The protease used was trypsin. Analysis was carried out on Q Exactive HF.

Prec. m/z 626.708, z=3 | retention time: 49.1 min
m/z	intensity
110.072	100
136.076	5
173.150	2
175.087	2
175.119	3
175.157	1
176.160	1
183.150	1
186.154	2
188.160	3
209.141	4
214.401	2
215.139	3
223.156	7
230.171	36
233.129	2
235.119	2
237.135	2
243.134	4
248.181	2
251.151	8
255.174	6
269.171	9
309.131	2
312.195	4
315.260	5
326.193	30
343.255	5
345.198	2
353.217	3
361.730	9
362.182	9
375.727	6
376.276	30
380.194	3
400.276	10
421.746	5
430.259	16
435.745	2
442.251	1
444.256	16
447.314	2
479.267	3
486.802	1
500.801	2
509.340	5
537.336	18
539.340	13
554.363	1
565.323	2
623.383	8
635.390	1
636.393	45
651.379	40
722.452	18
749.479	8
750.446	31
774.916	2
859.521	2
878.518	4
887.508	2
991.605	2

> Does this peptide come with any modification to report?
Yes, this peptide has a TMT 6/10/11-plex tag on the N-terminus and a TMT 6/10/11-plex tag on K12.

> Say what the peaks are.
immonium H 110.072, immonium Y 136.076, int VH-CO 209.141, int LE-CO 215.139, int HL-CO 223.156, cleaved tag 230.171, int VH 237.135, int LE 243.134, int HL 251.151, b3(2+) 269.171, int GHN 309.131, a1 315.260, b4(2+) 326.193, b1 343.255, int HLE-H2O 362.182, b5(2+) 375.727, y1 376.276, int HLE 380.194, b2 400.276, b6-NH3(2+) 435.745, b6(2+) 444.256, b7(2+) 500.801, a3 509.340, b3 537.336, y2 539.340, b8(2+) 565.323, a4 623.383, y3 636.393, b4 651.379, a5 722.452, y4 749.479, b5 750.446, y5 878.518, b6 887.508, y6 991.605

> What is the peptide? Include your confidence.
- [+229.1629]-IGHNVHLELPYK[+229.1629]: 0.99

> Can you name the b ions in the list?
b1, b2, b3, b4, b5, b6, b7 and b8.